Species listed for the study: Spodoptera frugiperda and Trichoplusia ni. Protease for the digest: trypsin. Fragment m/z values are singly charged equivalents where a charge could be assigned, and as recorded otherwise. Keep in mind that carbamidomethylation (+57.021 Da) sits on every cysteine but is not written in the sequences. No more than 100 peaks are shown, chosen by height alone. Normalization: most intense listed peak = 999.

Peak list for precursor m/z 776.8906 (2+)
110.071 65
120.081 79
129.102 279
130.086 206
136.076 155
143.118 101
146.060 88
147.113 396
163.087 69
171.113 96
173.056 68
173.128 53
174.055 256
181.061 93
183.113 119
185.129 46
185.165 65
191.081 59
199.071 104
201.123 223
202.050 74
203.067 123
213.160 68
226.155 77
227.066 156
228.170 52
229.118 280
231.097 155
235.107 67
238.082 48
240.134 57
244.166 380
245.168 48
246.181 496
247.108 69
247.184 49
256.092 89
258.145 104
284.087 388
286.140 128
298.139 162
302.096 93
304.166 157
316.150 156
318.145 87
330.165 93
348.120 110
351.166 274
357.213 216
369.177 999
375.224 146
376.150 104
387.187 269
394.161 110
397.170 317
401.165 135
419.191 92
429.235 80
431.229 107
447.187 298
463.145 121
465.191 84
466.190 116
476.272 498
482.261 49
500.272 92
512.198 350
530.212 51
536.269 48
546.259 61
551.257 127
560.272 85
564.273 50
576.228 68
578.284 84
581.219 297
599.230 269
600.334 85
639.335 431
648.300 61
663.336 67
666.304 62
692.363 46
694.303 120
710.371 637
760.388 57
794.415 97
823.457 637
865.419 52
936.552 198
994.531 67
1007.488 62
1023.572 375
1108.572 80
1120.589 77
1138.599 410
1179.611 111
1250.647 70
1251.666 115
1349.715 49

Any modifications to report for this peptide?
Yes. Modification entry: deamidation on N2.

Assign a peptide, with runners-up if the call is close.
  EN(+0.98)GLDSLLAYTEVK, probability 98%

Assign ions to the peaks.
823.46 y7
710.37 y6
476.27 y4
246.18 y2
639.34 y5
1138.60 y10
147.11 y1
284.09 b3-H2O
1023.57 y9
512.20 b5-H2O
397.17 b4-H2O
229.12 int(LD)
129.10 y1-H2O
599.23 b6-H2O
201.12 int(SL)
357.21 y3-H2O
130.09 y1-NH3
298.14 int(LDS-H2O)
316.15 int(LDS)
227.07 b2-H2O
231.10 int(TE)
136.08 Y immonium
375.22 y3
401.17 int(N(+0.98)GLD)
286.14 int(N(+0.98)GL)
203.07 int(DS)
183.11 int(SL-H2O)
394.16 int(YTE)
376.15 int(YTE-H2O)
143.12 int(GL-CO)
171.11 int(GL)
330.17 int(TEV)
302.10 b3
429.24 int(LDSL)
1120.59 y10-H2O
173.06 int(N(+0.98)G)
235.11 int(AY)
173.13 int(SL-CO)
228.17 y2-H2O
530.21 b5
247.18 y2 isotope
185.13 int(LA)
692.36 y6-H2O

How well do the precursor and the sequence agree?
The calculated m/z equals 776.8907; accordingly, the error equals -0.1 ppm.